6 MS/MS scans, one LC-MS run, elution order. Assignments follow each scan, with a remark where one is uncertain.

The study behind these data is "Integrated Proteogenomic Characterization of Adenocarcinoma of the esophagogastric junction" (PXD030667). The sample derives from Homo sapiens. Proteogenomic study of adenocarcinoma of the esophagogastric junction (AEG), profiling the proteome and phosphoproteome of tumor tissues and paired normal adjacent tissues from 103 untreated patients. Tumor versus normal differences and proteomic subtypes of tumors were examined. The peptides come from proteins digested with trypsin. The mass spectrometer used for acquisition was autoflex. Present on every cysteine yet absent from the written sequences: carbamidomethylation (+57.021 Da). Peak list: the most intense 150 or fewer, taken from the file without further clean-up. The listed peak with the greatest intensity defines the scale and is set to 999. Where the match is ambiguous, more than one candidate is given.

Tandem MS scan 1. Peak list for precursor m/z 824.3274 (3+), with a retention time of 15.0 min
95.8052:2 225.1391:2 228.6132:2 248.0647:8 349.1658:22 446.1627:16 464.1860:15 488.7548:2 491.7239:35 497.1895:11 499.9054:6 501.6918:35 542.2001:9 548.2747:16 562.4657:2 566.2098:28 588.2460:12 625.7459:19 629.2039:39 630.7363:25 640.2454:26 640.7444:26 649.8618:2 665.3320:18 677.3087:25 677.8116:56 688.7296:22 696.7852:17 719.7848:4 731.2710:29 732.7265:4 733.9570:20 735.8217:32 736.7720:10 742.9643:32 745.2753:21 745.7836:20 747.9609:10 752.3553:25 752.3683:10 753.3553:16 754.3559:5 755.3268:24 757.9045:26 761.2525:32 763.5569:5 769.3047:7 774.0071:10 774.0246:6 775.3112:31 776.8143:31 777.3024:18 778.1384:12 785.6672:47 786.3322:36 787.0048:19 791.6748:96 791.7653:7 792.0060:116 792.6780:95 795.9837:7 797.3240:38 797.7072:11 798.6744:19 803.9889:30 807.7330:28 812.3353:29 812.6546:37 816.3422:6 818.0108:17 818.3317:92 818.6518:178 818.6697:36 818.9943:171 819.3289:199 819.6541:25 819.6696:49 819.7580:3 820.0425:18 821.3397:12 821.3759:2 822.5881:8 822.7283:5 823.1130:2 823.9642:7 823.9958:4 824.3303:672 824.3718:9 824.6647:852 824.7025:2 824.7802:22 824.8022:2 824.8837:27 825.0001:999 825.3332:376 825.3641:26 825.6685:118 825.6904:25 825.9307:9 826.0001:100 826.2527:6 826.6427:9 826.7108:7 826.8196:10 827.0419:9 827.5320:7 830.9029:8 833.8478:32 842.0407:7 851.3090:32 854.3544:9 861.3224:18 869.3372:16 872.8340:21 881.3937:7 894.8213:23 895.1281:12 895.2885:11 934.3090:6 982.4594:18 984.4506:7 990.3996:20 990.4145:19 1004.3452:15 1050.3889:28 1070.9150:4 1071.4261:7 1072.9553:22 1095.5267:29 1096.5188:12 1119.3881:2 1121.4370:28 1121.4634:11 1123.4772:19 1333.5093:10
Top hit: ET(+79.97)TCSKESN(+0.98)EELTESCETKK, possible, 40%; ETTCS(+79.97)KESNEELTESCETKK as its M+1 isotope, unlikely, 5%
Annotated peaks for the first candidate:
- y5, 665.3320
- y6, 752.3553
- y7, 881.3937
- y8, 982.4594
- y8++, 491.7239
- y9, 1095.5267
- y9++, 548.2747
- y11++, 677.3087
- b11++, 688.7296
- b12++, 745.2753
- y14-H2O++, 833.8478
- b12-NH3++, 736.7720
- b14-H2O++, 851.3090
- b15-H2O++, 894.8213
- precursor-H3PO4+++, 791.6748
- precursor-H2O+++, 818.3317
- precursor-NH3+++, 818.6518
- precursor+++, 824.3303
- b12++ iso1, 745.7836
- y6 iso1, 753.3553
- y6 iso2, 754.3559
- precursor-H3PO4+++ iso1, 792.0060
- precursor-H2O+++ iso1, 818.6697
- precursor+++ iso1, 824.6647

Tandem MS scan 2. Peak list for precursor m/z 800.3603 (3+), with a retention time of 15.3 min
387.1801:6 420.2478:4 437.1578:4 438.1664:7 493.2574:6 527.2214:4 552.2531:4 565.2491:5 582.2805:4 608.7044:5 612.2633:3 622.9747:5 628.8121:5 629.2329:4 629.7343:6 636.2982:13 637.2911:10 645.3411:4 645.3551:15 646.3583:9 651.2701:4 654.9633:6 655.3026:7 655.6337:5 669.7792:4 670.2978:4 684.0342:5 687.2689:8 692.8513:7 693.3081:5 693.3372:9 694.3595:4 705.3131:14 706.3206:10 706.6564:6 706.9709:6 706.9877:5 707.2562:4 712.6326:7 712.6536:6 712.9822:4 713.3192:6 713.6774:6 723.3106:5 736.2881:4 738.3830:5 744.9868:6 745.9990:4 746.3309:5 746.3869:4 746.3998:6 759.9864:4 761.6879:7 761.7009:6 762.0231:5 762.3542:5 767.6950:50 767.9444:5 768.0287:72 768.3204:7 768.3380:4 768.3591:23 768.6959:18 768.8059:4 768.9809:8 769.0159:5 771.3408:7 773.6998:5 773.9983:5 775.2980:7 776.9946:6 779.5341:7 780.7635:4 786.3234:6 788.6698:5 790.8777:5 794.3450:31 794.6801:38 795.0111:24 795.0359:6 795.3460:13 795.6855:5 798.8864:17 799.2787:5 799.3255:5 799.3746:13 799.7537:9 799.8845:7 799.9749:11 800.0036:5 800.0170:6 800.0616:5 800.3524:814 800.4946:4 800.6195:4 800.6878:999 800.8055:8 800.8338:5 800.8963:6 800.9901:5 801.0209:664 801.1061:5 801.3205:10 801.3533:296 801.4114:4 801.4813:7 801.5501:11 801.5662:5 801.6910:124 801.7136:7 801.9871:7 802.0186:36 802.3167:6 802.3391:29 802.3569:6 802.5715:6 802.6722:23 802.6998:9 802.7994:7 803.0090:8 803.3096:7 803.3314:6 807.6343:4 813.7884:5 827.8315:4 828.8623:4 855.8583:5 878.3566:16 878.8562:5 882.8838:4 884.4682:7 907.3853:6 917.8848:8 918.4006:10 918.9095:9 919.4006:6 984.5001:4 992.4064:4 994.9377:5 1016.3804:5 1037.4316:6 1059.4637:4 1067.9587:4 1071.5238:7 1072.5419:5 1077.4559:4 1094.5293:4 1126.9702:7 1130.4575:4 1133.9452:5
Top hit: YTGDKAS(+79.97)PDQNASTHTPQSSVK, confident, 98%
Calculated mass: 2398.0438 Da
Precursor mass error: +6.4 ppm
Cleavages seen: 17 of 21
From protein: Clathrin interactor 1 (CLINT1, Q14677)
Residues the ladder does not order: P8-D9, T14-H15, P17-Q18
Annotated peaks:
- y4, 420.2478
- y6, 645.3551
- y7, 746.3998
- y9, 984.5001
- y10, 1071.5238
- y12++, 628.8121
- y13++, 692.8513
- y17++, 917.8848
- y19+++, 693.3081
- y20++, 1067.9587
- y21+++, 745.9990
- b4, 437.1578
- b5, 565.2491
- b6, 636.2982
- b7, 803.3096
- b11++, 629.2329
- b20++, 1077.4559
- b21++, 1126.9702
- y20-NH3++, 1059.4637
- b7-H3PO4, 705.3131
- b16-H3PO4++, 828.8623
- a7, 775.2980
- precursor-H3PO4+++, 767.6950
- precursor-H2O+++, 794.3450
- precursor+++, 800.3524
- y6 iso1, 646.3583
- b7-H3PO4 iso1, 706.3206
- y21+++ iso1, 746.3309
- precursor-H3PO4+++ iso1, 768.0287
- precursor-H3PO4+++ iso2, 768.3591
- precursor-H3PO4+++ iso3, 768.6959
- precursor-H2O+++ iso1, 794.6801
- precursor-H2O+++ iso2, 795.0111
- precursor-H2O+++ iso3, 795.3460
- precursor+++ iso1, 800.6878

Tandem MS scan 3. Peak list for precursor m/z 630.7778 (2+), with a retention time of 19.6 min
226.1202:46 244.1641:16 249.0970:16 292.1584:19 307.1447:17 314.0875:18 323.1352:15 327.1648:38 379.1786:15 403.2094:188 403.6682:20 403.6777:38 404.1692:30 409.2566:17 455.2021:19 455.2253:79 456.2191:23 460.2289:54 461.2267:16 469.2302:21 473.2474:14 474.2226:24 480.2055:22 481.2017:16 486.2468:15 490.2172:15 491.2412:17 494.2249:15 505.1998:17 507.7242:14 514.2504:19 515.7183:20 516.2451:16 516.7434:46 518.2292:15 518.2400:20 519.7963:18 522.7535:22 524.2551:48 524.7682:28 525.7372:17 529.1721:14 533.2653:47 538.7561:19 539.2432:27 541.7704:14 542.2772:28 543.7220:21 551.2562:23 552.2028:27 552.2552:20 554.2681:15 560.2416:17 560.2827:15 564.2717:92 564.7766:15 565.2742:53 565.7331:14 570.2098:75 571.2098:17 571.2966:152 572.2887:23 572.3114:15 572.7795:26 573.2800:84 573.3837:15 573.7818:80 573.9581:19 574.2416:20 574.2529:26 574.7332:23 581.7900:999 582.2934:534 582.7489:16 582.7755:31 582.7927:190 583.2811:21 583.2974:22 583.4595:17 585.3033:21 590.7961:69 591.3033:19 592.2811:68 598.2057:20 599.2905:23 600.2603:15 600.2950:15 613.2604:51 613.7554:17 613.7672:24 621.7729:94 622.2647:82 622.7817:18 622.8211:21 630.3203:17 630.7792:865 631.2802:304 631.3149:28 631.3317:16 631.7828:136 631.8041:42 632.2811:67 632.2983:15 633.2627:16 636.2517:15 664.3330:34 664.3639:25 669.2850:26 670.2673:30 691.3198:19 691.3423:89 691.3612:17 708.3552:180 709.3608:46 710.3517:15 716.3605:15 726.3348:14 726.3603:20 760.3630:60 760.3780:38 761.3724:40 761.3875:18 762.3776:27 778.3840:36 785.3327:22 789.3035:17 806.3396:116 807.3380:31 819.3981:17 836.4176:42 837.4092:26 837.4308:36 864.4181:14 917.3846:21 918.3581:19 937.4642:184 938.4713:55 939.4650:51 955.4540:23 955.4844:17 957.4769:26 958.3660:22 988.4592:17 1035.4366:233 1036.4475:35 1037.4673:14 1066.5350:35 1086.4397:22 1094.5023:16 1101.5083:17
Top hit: PQTQHVS(+79.97)PMR, confident, 99%
Calculated mass: 1259.5482 Da
Precursor mass error: -5.7 ppm
Cleavages seen: 7 of 9
From protein: Elongation factor 1-delta (EEF1D, P29692)
Residues the ladder does not order: P1-Q2, P8-M9
Annotated peaks:
- y3, 403.2094
- y4, 570.2098
- y5, 669.2850
- y6, 806.3396
- y6++, 403.6682
- y8, 1035.4366
- y8++, 518.2292
- b2, 226.1202
- b3, 327.1648
- b4, 455.2253
- b5, 592.2811
- b6, 691.3612
- b9, 1086.4397
- b9++, 543.7220
- y4-H2O, 552.2028
- y5-H3PO4, 571.2966
- y6-H3PO4, 708.3552
- y6-NH3, 789.3035
- y7-H3PO4, 836.4176
- y7-NH3, 917.3846
- y8-H3PO4, 937.4642
- y8-H3PO4++, 469.2302
- y9-H3PO4++, 533.2653
- b7-H3PO4, 760.3780
- b9-H3PO4, 988.4592
- precursor-H3PO4++, 581.7900
- precursor-H2O++, 621.7729
- precursor-NH3++, 622.2647
- precursor++, 630.7792
- y4 iso1, 571.2098
- precursor-H3PO4++ iso1, 582.2934
- precursor-H3PO4++ iso2, 582.7927
- precursor-H3PO4++ iso3, 583.2974
- precursor++ iso1, 631.2802
- precursor++ iso2, 631.7828
- precursor++ iso3, 632.2811
- y6-H3PO4 iso1, 709.3608
- b7-H3PO4 iso1, 761.3875
- y6 iso1, 807.3380
- y8-H3PO4 iso1, 938.4713
- y8 iso1, 1036.4475

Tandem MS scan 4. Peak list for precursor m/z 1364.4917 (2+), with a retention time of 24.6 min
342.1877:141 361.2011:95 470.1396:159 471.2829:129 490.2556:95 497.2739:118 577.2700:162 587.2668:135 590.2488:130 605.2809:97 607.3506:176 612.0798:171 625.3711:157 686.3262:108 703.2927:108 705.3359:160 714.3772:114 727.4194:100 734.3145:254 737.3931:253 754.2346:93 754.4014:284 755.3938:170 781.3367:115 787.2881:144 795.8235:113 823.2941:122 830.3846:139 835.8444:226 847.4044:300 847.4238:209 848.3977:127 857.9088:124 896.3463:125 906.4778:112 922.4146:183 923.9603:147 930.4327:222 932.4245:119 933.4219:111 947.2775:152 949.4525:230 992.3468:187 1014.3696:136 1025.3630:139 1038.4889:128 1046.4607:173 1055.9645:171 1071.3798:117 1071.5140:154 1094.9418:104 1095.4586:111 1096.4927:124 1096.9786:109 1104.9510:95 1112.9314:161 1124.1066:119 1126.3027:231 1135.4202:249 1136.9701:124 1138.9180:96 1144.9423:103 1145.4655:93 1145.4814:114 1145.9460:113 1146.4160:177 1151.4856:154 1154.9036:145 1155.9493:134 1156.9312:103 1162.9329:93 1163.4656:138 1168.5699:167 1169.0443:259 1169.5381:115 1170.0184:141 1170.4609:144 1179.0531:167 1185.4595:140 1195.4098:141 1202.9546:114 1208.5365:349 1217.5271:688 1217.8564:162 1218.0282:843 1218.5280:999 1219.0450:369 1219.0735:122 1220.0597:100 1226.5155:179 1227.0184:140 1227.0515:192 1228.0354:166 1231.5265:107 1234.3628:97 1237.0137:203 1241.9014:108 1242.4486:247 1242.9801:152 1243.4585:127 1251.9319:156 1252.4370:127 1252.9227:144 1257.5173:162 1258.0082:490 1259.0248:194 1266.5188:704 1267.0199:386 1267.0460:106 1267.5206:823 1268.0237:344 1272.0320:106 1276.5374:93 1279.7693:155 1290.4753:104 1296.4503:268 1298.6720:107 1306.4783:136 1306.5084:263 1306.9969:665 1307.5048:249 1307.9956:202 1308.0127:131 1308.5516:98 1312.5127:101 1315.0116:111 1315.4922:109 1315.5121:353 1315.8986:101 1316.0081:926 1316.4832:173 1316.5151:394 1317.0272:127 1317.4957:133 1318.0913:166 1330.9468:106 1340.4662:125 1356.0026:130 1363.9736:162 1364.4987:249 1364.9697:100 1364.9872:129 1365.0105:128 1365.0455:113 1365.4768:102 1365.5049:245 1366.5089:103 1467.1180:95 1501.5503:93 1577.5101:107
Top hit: KPDGVKES(+79.97)TES(+79.97)S(+79.97)NTT(+79.97)IEDEDVK, unlikely, 20%; KPDGVKES(+79.97)TESS(+79.97)NT(+79.97)T(+79.97)IEDEDVK, unlikely, 10%; KPDGVKES(+79.97)TES(+79.97)SNT(+79.97)T(+79.97)IEDEDVK, unlikely, 10%; KPDGVKEST(+79.97)ES(+79.97)S(+79.97)NTT(+79.97)IEDEDVK, unlikely, 5%
Same sequence; the site is what is uncertain.
Annotated peaks for the first candidate:
- y3, 361.2011
- y4, 490.2556
- y5, 605.2809
- y6, 734.3145
- y7, 847.4044
- y12, 1577.5101
- y20++, 1251.9319
- b5, 497.2739
- b6, 625.3711
- b7, 754.4014
- b10, 1151.4856
- b20++, 1241.9014
- y5-H2O, 587.2668
- y7-NH3, 830.3846
- y8-H3PO4, 930.4327
- y11-H3PO4, 1312.5127
- y20-H3PO4++, 1202.9546
- b6-H2O, 607.3506
- b7-NH3, 737.3931
- b13-H3PO4, 1501.5503
- b19-H3PO4++, 1135.4202
- b21-H3PO4++, 1242.4486
- precursor-H3PO4++, 1315.5121
- precursor-NH3++, 1356.0026
- precursor++, 1364.4987
- y20++ iso1, 1252.4370
- precursor-H3PO4++ iso1, 1316.0081
- precursor-H3PO4++ iso2, 1316.5151
- precursor-H3PO4++ iso3, 1317.0272
- precursor++ iso1, 1365.0105
- precursor++ iso2, 1365.5049

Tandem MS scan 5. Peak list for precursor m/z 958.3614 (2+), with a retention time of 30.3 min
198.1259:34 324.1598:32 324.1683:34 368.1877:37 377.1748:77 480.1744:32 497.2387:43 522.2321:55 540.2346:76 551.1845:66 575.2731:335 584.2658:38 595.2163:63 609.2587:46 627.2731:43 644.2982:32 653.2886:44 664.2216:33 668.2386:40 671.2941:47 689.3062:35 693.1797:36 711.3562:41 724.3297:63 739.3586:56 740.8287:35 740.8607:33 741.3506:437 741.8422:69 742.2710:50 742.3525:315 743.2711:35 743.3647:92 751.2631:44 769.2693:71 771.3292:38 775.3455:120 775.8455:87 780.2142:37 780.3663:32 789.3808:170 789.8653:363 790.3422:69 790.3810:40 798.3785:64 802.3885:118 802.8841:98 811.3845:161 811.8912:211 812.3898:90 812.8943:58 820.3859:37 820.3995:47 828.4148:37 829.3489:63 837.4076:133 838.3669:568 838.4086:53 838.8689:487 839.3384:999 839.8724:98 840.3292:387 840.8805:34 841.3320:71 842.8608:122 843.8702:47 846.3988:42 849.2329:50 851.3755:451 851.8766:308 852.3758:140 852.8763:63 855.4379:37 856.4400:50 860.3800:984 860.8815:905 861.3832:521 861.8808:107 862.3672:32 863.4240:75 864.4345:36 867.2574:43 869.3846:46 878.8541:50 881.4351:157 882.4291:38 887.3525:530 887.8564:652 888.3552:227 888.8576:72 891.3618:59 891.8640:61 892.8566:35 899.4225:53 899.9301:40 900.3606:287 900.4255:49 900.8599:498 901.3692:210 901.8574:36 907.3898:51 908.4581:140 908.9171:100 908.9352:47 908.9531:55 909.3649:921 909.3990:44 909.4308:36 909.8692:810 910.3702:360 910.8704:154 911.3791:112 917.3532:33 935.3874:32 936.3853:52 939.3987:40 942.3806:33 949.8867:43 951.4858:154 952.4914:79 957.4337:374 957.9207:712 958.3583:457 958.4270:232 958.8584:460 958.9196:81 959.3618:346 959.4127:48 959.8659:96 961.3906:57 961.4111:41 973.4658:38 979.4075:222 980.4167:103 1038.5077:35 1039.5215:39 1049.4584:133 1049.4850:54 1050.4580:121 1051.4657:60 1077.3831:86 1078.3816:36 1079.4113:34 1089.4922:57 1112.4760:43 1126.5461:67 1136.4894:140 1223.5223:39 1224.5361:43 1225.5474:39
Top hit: T(+79.97)SS(+79.97)KESSPIPS(+79.97)PTSDR, likely, 75%; TS(+79.97)S(+79.97)KESSPIPS(+79.97)PTSDR, unlikely, 15%; T(+79.97)S(+79.97)SKESSPIPS(+79.97)PTSDR, unlikely, 5%
Same sequence; the site is what is uncertain.
From protein: Spectrin beta chain, non-erythrocytic 1 (SPTBN1, Q01082)
Annotated peaks for the first candidate:
- y3, 377.1748
- y5, 575.2731
- y6, 742.2710
- y9, 1049.4584
- y10, 1136.4894
- y11, 1223.5223
- y13++, 740.8287
- b5, 693.1797
- b6, 780.2142
- b9, 1077.3831
- y6-H3PO4, 644.2982
- y7-H3PO4, 741.3506
- y8-NH3, 935.3874
- y9-H3PO4, 951.4858
- y10-H3PO4, 1038.5077
- y14-H3PO4++, 775.3455
- b7-H3PO4, 769.2693
- b7-H2O, 849.2329
- b9-H3PO4, 979.4075
- precursor-H3PO4++, 909.3649
- precursor++, 958.3583
- y7-H3PO4 iso1, 742.3525
- y6 iso1, 743.2711
- y14-H3PO4++ iso1, 775.8455
- precursor-H3PO4++ iso1, 909.8692
- precursor-H3PO4++ iso2, 910.3702
- precursor-H3PO4++ iso3, 910.8704
- y9-H3PO4 iso1, 952.4914
- precursor++ iso1, 958.8584
- precursor++ iso2, 959.3618
- precursor++ iso3, 959.8659
- b9-H3PO4 iso1, 980.4167
- y9 iso1, 1050.4580
- y9 iso2, 1051.4657
- b9 iso1, 1078.3816
- y11 iso1, 1224.5361
- y11 iso2, 1225.5474

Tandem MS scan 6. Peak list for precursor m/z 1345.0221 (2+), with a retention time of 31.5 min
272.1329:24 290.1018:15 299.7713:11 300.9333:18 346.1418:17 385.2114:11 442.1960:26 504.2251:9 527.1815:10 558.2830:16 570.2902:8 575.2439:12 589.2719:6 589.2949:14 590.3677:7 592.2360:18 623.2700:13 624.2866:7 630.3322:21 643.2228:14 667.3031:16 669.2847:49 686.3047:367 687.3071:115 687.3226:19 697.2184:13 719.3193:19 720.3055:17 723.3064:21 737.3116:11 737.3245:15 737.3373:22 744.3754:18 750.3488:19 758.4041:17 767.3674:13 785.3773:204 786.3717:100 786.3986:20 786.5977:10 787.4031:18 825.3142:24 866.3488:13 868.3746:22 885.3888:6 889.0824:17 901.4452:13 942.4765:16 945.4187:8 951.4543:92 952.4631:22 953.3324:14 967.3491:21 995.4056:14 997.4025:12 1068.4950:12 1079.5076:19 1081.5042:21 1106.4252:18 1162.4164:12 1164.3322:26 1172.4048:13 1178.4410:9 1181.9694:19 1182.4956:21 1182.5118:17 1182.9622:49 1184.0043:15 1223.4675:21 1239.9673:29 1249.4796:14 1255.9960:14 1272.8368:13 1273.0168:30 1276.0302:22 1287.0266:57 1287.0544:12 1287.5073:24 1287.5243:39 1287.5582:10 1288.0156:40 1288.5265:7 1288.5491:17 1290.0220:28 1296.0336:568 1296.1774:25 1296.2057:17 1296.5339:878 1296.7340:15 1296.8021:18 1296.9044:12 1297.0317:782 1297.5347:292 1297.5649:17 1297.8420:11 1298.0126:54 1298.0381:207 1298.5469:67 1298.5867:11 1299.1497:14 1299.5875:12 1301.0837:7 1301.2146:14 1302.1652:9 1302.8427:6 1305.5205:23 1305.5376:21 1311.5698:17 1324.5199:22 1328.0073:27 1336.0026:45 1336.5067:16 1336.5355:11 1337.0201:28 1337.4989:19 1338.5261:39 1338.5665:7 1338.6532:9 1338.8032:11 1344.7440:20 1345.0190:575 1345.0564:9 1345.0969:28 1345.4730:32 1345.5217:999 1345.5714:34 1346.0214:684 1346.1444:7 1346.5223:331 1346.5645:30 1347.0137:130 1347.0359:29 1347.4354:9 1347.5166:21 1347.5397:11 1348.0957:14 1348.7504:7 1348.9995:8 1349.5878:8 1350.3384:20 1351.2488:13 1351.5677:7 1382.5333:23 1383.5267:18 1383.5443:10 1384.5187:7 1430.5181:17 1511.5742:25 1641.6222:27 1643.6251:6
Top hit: IDRGEDVPS(+79.97)EEEEEEENGFEDR, probable, 90%
Calculated mass: 2688.0348 Da
Precursor mass error: -1.9 ppm
Cleavages seen: 9 of 21
From protein: RNA-binding protein NOB1 (NOB1, Q9ULX3)
Residues the ladder does not order: I1-R3, G4-D6, P8-E10, G18-R22
Annotated peaks:
- y5, 623.2700
- y6, 737.3245
- y7, 866.3488
- y8, 995.4056
- y11, 1382.5333
- y12, 1511.5742
- b3, 385.2114
- b6, 686.3047
- b7, 785.3773
- y2-H2O, 272.1329
- y6-H2O, 719.3193
- y6-NH3, 720.3055
- y9-H2O, 1106.4252
- y20-H3PO4++, 1181.9694
- b6-NH3, 669.2847
- b7-H2O, 767.3674
- b9-H3PO4, 951.4543
- b12-H3PO4, 1338.5665
- b21-NH3++, 1249.4796
- precursor-H3PO4++, 1296.0336
- precursor-H2O++, 1336.0026
- precursor-NH3++, 1336.5355
- precursor++, 1345.0190
- b6 iso1, 687.3071
- b9-H3PO4 iso1, 952.4631
- precursor-H3PO4++ iso1, 1296.5339
- precursor-H2O++ iso1, 1336.5067
- y11 iso1, 1383.5267
- y11 iso1, 1383.5443
- y11 iso2, 1384.5187